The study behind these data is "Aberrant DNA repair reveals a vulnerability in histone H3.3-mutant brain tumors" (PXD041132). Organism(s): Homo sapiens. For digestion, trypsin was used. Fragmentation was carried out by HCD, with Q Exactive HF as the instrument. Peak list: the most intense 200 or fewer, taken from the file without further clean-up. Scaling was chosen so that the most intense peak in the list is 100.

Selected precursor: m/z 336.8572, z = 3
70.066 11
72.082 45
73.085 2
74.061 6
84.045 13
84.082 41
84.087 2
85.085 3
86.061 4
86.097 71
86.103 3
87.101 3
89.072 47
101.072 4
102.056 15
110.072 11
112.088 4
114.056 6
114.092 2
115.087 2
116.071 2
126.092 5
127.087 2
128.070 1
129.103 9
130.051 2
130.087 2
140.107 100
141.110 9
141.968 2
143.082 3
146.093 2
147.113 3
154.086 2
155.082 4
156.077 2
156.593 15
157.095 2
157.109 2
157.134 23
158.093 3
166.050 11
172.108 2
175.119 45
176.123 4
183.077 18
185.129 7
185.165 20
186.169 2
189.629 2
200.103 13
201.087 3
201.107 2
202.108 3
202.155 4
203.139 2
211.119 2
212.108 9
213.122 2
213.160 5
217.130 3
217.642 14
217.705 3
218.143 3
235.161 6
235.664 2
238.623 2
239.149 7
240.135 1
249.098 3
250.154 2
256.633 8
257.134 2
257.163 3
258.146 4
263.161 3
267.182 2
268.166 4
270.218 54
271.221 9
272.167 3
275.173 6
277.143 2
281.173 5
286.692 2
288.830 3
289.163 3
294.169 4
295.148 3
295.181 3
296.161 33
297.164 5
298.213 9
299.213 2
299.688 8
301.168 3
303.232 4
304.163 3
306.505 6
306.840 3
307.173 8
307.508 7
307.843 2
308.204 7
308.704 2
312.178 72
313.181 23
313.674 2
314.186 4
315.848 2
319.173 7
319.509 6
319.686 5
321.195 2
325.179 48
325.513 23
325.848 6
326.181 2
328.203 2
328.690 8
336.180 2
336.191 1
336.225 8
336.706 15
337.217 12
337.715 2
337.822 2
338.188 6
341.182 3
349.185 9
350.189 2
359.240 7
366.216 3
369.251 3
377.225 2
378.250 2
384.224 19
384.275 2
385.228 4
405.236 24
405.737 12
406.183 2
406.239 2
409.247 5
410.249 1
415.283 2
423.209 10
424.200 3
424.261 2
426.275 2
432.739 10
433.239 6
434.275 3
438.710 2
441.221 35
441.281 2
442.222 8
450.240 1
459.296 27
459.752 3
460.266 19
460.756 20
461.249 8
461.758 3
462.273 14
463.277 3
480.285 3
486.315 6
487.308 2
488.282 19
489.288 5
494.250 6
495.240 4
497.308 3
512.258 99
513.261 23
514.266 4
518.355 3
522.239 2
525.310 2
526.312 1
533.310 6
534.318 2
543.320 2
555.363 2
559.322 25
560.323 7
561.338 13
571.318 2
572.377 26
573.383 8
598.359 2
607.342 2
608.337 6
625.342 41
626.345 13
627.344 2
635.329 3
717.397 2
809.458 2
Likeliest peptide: AQK(prop)IAEHR
P(correct): 90%
Modified residues: propionylation on K3
Precursor mass error: -1.4 ppm
Explained peaks:
immonium E-H2O: 84.05
immonium L/I: 86.10
immonium L/I 13C: 87.10
immonium Q: 101.07
immonium E: 102.06
immonium H: 110.07
immonium R-NH3: 112.09
y2++: 156.59
y2++ 13C: 157.10
y1-H2O: 157.11
y1-NH3: 158.09
a2: 172.11
y1: 175.12
y1 13C: 176.12
b2-NH3: 183.08
b2: 200.10
b2 13C: 201.11
y3-H2O++: 212.11
y4++: 256.63
y4++ 13C: 257.13
y2-H2O: 294.17
y2-NH3: 295.15
y2: 312.18
y7+++: 313.18
b3-H2O: 366.22
internal K(prop)IA: 369.25
b3: 384.22
b3 13C: 385.23
y6++: 405.24
y6++ 13C: 405.74
y6++ 13C2: 406.24
y3-H2O: 423.21
internal QK(prop)I: 426.28
y3: 441.22
y3 13C: 442.22
y7-NH3++: 460.76
b4-NH3: 480.29
y4-H2O: 494.25
b4: 497.31
y4: 512.26
y4 13C: 513.26
y4 13C2: 514.27
y5: 625.34
y5 13C: 626.35
y5 13C2: 627.34
y6: 809.46